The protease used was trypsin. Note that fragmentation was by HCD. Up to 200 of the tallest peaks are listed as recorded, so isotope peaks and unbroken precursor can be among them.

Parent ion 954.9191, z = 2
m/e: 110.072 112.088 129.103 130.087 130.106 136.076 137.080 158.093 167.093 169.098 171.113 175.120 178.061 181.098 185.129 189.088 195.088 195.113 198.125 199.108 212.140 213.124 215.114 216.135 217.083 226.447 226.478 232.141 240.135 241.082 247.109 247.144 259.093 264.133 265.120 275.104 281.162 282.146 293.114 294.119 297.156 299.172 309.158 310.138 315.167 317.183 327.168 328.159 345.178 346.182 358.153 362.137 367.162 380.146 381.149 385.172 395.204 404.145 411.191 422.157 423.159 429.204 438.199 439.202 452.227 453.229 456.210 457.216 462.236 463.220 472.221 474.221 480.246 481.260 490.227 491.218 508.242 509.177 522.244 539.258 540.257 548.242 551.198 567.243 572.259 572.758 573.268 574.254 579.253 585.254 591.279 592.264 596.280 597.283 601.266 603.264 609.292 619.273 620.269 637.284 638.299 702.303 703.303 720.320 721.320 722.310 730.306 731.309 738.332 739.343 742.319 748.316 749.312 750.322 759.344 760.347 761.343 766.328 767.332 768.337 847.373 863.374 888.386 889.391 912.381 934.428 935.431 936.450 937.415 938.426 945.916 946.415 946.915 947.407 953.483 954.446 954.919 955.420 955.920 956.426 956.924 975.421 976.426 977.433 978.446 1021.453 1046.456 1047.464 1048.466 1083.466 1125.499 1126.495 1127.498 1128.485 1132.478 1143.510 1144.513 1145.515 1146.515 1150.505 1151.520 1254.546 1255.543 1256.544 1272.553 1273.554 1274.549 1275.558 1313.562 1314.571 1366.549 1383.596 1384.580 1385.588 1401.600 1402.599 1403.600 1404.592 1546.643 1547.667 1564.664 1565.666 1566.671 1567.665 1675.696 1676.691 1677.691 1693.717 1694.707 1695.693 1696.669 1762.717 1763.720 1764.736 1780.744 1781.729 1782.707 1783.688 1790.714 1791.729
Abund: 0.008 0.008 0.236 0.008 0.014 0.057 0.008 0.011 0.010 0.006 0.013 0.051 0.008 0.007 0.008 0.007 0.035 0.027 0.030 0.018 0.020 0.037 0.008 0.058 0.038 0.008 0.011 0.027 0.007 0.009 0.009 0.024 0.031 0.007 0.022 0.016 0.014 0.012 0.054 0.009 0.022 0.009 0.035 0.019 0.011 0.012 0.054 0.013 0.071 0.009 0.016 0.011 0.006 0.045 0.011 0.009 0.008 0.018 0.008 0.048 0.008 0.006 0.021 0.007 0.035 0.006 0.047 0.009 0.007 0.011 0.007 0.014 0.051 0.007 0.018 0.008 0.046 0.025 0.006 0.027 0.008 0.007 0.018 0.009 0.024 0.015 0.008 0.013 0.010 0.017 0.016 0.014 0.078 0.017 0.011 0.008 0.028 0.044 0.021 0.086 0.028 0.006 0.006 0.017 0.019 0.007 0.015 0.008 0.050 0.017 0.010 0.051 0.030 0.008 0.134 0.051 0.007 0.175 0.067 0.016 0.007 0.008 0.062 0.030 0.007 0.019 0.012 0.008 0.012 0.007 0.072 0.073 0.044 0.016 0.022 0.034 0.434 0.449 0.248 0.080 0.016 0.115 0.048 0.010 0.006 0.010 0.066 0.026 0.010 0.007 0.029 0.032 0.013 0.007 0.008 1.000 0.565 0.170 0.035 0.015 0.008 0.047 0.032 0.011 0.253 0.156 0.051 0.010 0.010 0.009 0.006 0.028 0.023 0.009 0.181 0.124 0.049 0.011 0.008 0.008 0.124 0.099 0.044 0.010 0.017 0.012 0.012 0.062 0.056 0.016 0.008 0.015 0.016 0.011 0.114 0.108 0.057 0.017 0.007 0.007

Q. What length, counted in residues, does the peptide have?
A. Its length is 17 residues.

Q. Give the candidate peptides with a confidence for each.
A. KSEYEEPASEYGSGYGR (confidence 99%)

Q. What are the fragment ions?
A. 175.120 = y1; 232.141 = y2; 395.204 = y3; 452.227 = y4; 539.258 = y5; 596.280 = y6; 759.344 = y7; 888.386 = y8; 975.421 = y9; 1046.456 = y10; 1143.510 = y11; 572.259 = y11(2+); 1272.553 = y12; 1401.600 = y13; 1564.664 = y14; 1693.717 = y15; 1780.744 = y16; 216.135 = b2; 345.178 = b3; 508.242 = b4; 637.284 = b5; 766.328 = b6; 863.374 = b7; 934.428 = b8; 1021.453 = b9; 1150.505 = b10; 1313.562 = b11; 158.093 = y1-NH3; 215.114 = y2-NH3; 579.253 = y6-NH3; 742.319 = y7-NH3; 1125.499 = y11-H2O; 1126.495 = y11-NH3; 1254.546 = y12-H2O; 1383.596 = y13-H2O; 1384.580 = y13-NH3; 1546.643 = y14-H2O; 1675.696 = y15-H2O; 1762.717 = y16-H2O; 198.125 = b2-H2O; 199.108 = b2-NH3; 327.168 = b3-H2O; 490.227 = b4-H2O; 491.218 = b4-NH3; 619.273 = b5-H2O; 748.316 = b6-H2O; 1132.478 = b10-H2O; 567.243 = b10-NH3(2+); 317.183 = a3; 480.246 = a4; 609.292 = a5; 738.332 = a6; 945.916 = precursor-H2O(2+); 954.919 = precursor(2+); 169.098 = internal PA; 189.088 = internal SE-CO; 217.083 = internal SE; 241.082 = internal EE-H2O; 259.093 = internal EE; 265.120 = internal EY-CO; 275.104 = internal EY-H2O; 293.114 = internal EY; 362.137 = internal SEY-H2O; 380.146 = internal SEY; 385.172 = internal EPAS; 404.145 = internal EYE-H2O; 422.157 = internal EYE; 551.198 = internal EYEE; 112.088 = R-NH3 immonium; 136.076 = Y immonium; 137.080 = Y immonium+i; 294.119 = internal EY+i; 346.182 = b3+i; 381.149 = internal SEY+i; 423.159 = internal EYE+i; 453.229 = y4+i; 540.257 = y5+i; 572.758 = y11(2+)+i; 597.283 = y6+i; 760.347 = y7+i; 767.332 = b6+i; 768.337 = b6+2i; 889.391 = y8+i; 935.431 = b8+i; 946.415 = precursor-H2O(2+)+i; 946.915 = precursor-H2O(2+)+2i; 955.420 = precursor(2+)+i; 955.920 = precursor(2+)+2i; 956.426 = precursor(2+)+3i; 976.426 = y9+i; 977.433 = y9+2i; 1047.464 = y10+i; 1048.466 = y10+2i; 1127.498 = y11-NH3+i; 1144.513 = y11+i; 1145.515 = y11+2i; 1146.515 = y11+3i; 1255.543 = y12-H2O+i; 1256.544 = y12-H2O+2i; 1273.554 = y12+i; 1274.549 = y12+2i; 1275.558 = y12+3i; 1314.571 = b11+i; 1385.588 = y13-NH3+i; 1402.599 = y13+i; 1403.600 = y13+2i; 1404.592 = y13+3i; 1565.666 = y14+i; 1566.671 = y14+2i; 1567.665 = y14+3i; 1676.691 = y15-H2O+i; 1677.691 = y15-H2O+2i; 1694.707 = y15+i; 1763.720 = y16-H2O+i; 1764.736 = y16-H2O+2i